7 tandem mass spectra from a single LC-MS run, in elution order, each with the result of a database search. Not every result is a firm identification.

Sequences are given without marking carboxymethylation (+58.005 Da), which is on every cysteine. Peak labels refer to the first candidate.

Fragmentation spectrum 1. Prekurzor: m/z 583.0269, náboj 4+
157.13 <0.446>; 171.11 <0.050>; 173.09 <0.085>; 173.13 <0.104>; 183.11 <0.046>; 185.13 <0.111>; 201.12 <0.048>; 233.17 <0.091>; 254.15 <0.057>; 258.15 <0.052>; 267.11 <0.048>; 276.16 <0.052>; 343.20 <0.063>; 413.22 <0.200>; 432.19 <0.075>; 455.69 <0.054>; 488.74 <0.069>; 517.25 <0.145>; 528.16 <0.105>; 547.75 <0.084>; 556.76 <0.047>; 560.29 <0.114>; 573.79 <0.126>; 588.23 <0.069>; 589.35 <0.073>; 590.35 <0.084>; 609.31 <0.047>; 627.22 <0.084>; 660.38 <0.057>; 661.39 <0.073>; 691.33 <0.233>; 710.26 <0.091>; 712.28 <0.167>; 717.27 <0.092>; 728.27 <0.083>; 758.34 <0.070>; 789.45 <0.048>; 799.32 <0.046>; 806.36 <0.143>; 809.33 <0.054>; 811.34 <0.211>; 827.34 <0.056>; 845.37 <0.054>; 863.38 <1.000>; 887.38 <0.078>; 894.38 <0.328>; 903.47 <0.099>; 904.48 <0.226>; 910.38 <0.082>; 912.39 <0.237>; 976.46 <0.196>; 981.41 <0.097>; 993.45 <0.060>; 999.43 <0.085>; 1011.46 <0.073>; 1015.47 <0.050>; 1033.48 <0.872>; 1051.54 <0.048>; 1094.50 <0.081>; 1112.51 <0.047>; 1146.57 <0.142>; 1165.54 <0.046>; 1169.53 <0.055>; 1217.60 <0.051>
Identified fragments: 157.13 -> a2 | 171.11 -> int. IG | 173.09 -> int. TA | 173.13 -> int. VT-CO | 183.11 -> int. VT-H2O | 185.13 -> b2 | 201.12 -> int. VT | 258.15 -> y2-H2O | 267.11 -> int. HE | 276.16 -> y2 | 343.20 -> int. TAIG | 413.22 -> y3 | 432.19 -> y7(2+) | 488.74 -> y8(2+) | 517.25 -> y9(2+) | 528.16 -> int. CNHD | 547.75 -> b10-H2O(2+) | 556.76 -> b10(2+) | 560.29 -> y4 | 573.79 -> y10(2+) | 609.31 -> y11(2+) | 691.33 -> y5 | 712.28 -> b6 | 806.36 -> y6 | 811.34 -> b7 | 845.37 -> y7-H2O | 863.38 -> y7 | 894.38 -> b8-H2O | 912.39 -> b8 | 976.46 -> y8 | 993.45 -> b9-H2O | 1011.46 -> b9 | 1015.47 -> y9-H2O | 1033.48 -> y9 | 1094.50 -> b10-H2O | 1112.51 -> b10 | 1146.57 -> y10 | 1165.54 -> b11-H2O | 1217.60 -> y11
Peptide: ALCNHDVTVTAIGIGDMFHEK - 0.99
Elemental formula: C100H157N27O33S2; Bond coverage: 15 of 20; Neutral mass: 2328.078 Da; Stretches of unproven order: A1-L2, C3-D6, E20-K21

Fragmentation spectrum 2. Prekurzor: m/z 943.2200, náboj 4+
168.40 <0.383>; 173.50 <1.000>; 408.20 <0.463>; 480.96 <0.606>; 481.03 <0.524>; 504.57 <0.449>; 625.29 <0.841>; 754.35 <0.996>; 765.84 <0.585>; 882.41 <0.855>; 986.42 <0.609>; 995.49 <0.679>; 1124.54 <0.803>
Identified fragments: 625.29 -> y5 | 754.35 -> y6 | 882.41 -> y7 | 995.49 -> y8 | 1124.54 -> y9
Peptide: LSELEDLLPSRPEVPNIIGDTEEVELQEFDSTR - 0.60
Neutral mass: 3768.851 Da

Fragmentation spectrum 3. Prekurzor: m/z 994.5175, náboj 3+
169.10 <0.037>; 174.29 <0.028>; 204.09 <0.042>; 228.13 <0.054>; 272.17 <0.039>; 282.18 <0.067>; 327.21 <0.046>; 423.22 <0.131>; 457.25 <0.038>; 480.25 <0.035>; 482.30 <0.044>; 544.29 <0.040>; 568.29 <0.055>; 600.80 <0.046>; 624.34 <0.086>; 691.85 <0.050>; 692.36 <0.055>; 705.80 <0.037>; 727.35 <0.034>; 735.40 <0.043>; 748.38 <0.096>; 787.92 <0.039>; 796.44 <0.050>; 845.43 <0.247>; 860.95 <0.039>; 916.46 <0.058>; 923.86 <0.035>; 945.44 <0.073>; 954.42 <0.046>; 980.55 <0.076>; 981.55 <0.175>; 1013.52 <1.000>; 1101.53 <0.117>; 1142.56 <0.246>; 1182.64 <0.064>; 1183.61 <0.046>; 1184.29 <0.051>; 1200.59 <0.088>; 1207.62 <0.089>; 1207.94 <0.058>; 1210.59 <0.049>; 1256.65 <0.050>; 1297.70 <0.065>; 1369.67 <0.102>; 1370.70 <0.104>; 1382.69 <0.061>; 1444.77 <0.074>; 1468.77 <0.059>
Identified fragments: 169.10 -> int. PA | 228.13 -> int. QV | 272.17 -> y2 | 327.21 -> int. LVN | 423.22 -> y8(2+) | 457.25 -> y4 | 544.29 -> y5 | 748.38 -> y7 | 845.43 -> y8 | 916.46 -> y9 | 945.44 -> b8 | 981.55 -> y19-H2O(2+) | 1013.52 -> y10 | 1101.53 -> b10 | 1142.56 -> y11 | 1200.59 -> b11 | 1369.67 -> y13 | 1382.69 -> b13-H2O | 1468.77 -> y14
Peptide: FTPNEQVEGVVVTLVNLEPAPGFSANPR - 0.90
Elemental formula: C134H209N35O42; Bond coverage: 13 of 27; Neutral mass: 2980.531 Da; Stretches of unproven order: F1-E8, G9-V10, V12-L14, N16-L17, G22-F23, A25-N26, P27-R28

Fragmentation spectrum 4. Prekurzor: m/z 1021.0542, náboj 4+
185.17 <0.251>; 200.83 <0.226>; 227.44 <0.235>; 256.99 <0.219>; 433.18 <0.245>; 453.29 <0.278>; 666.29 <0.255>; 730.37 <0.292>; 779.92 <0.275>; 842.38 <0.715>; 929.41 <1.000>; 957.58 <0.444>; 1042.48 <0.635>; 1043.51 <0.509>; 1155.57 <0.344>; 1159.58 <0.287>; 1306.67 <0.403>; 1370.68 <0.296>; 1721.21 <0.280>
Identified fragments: 185.17 -> a2 | 842.38 -> y7 | 929.41 -> y8 | 957.58 -> b9 | 1042.48 -> y9 | 1155.57 -> y10 | 1306.67 -> y12-CH4SO | 1370.68 -> y12
Peptide: IVYKPVSVAGPTLETFVGANINTILITNLLSGM(+15.99)DYNVK - 0.60
Neutral mass: 4080.188 Da

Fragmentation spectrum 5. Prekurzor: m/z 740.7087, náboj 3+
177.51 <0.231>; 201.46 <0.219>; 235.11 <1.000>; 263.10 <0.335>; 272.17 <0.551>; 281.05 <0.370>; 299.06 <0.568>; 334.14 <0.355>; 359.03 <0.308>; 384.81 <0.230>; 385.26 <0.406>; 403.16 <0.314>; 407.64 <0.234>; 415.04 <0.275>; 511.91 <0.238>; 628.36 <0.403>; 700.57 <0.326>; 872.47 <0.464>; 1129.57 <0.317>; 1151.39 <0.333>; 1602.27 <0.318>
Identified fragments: 235.11 -> a2 | 263.10 -> b2 | 272.17 -> y2 | 334.14 -> b3 | 385.26 -> y3 | 403.16 -> b4-H2O | 872.47 -> y7
Peptide: DFASFPSINLQQMLNEIPR - 0.90
Elemental formula: C99H154N26O30S; Bond coverage: 5 of 18; Neutral mass: 2219.104 Da; Stretches of unproven order: D1-F2, S4-Q12, M13-E16, P18-R19

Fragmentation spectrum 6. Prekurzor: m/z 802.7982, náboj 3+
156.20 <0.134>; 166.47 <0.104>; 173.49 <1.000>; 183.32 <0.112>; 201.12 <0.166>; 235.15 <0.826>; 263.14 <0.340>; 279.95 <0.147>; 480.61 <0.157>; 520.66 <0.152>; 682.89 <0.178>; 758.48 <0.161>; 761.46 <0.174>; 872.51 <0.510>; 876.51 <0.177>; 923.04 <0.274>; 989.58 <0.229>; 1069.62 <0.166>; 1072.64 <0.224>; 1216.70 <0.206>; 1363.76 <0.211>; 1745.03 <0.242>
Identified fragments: 201.12 -> int. SL | 235.15 -> a2 | 263.14 -> b2 | 761.46 -> y6 | 872.51 -> y15(2+) | 876.51 -> y7 | 923.04 -> y16(2+) | 989.58 -> y8 | 1072.64 -> y19(2+) | 1216.70 -> y10 | 1363.76 -> y11
Peptide: YVSLVTPVALFNLIDTFPLRK - 0.90
Elemental formula: C116H184N26O29; Bond coverage: 8 of 20; Neutral mass: 2405.373 Da; Stretches of unproven order: Y1-V2, S3-V5, P7-L10, N12-L13, T16-K21

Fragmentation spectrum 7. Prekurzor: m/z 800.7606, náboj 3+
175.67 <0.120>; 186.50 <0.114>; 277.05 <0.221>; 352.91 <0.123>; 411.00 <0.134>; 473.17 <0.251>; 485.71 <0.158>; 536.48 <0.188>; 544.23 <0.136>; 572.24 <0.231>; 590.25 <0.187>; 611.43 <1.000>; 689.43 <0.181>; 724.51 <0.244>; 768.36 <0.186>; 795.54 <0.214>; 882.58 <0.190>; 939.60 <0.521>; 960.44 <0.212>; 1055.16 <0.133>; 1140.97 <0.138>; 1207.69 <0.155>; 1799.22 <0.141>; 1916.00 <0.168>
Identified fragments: 277.05 -> b2 | 473.17 -> b4-H2O | 572.24 -> b5-H2O | 590.25 -> b5 | 611.43 -> y5 | 724.51 -> y6 | 795.54 -> y7 | 882.58 -> y8 | 939.60 -> y9 | 960.44 -> b8
Peptide: CDITVLQEVVDSTGSAIPLLLR - 0.90
Elemental formula: C104H178N26O36S; Bond coverage: 8 of 21; Organism: Sus scrofa; Neutral mass: 2399.260 Da; Stretches of unproven order: C1-D2, I3-V5, L6-E8, V9-T13, P18-R22

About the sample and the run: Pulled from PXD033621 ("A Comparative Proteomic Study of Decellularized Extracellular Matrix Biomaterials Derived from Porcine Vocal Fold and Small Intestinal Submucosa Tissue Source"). The origin of the sample is Sus scrofa. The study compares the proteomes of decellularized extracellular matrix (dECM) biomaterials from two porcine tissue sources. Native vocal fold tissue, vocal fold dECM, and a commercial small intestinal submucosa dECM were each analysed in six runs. Recorded for this sample: material: vocal fold; treatment: decellularized. Enzyme used for proteolysis: trypsin. The peptides were measured on Orbitrap Fusion.